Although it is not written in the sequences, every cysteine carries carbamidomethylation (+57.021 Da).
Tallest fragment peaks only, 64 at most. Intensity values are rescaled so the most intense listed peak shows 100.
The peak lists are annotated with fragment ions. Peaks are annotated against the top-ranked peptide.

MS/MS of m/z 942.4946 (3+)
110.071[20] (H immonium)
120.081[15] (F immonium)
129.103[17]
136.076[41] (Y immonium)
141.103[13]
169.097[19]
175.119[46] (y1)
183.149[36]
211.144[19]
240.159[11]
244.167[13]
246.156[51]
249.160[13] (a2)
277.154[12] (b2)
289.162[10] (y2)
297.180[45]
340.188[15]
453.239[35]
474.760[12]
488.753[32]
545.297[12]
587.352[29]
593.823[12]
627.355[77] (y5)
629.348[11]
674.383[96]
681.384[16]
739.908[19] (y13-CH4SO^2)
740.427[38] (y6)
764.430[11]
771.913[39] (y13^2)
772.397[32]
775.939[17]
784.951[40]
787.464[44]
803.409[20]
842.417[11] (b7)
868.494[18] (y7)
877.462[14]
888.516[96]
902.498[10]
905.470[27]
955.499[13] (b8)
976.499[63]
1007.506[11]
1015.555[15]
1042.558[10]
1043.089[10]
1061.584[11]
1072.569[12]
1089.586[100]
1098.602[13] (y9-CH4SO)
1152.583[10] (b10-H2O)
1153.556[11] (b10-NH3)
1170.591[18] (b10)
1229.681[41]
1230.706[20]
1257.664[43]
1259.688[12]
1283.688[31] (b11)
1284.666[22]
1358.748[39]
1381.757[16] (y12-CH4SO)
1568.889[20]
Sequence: LYLSNNHISQLPPSVFM(ox)QLPQLNR, 0.90
Formula: C127H201N35O36S
Calculated monoisotopic mass: 2824.4694 Da
Mass error: -2.6 ppm
Share of listed intensity explained: 28%
Cleavages seen: 10 of 23
Source protein: Leucine-rich repeat-containing protein 15 (LRRC15, Q8TF66)

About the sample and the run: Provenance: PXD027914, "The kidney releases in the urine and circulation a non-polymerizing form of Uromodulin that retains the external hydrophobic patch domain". The specimen is from Homo sapiens. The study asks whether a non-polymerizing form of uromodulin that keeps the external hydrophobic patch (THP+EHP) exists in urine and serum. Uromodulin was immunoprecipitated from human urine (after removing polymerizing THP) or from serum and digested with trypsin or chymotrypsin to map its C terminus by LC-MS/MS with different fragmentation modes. Sample details: material: urine; method: Orbitrap Exploris 480, FAIMS 3 compensation voltages, 180 min gradient. The proteins underwent trypsin digestion. The peptide ions were fragmented by HCD.